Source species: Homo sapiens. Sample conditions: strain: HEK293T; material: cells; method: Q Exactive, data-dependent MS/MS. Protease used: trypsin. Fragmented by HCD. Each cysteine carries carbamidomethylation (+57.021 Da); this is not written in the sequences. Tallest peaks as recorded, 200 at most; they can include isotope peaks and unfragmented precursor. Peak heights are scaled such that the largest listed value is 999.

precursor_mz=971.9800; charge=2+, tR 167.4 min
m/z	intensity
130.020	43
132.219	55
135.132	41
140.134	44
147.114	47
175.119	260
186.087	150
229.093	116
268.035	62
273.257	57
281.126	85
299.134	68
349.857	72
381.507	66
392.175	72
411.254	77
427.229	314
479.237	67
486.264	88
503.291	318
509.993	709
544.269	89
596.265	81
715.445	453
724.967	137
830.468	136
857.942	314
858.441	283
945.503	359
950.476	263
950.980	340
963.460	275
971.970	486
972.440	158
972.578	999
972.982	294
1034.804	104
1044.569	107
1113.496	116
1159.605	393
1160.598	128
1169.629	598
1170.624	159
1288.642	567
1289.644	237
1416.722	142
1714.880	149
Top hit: (+43.01)-GQPSNKEDVDDLVSQLR (almost certain)
Mods: carbamylation on the N-terminus; Molecular formula: C79H131N25O32; Calculated monoisotopic mass: 1941.9392 Da; Error: +3.2 ppm; Intensity explained: 47%; Organism: Homo sapiens
Interpreted peaks:
- y1, 175.119
- b2, 229.093
- int(PSN-H2O), 281.126
- int(PSN), 299.134
- int(PSNK), 427.229
- y4-NH3, 486.264
- y4, 503.291
- y6, 715.445
- y7, 830.468
- y15²⁺, 857.942
- y15²⁺ iso1, 858.441
- y8, 945.503
- precursor-NH3²⁺, 963.460
- y9, 1044.569
- b10, 1113.496
- y10, 1159.605
- y11, 1288.642
- y11 iso1, 1289.644
- y12, 1416.722
- y15, 1714.880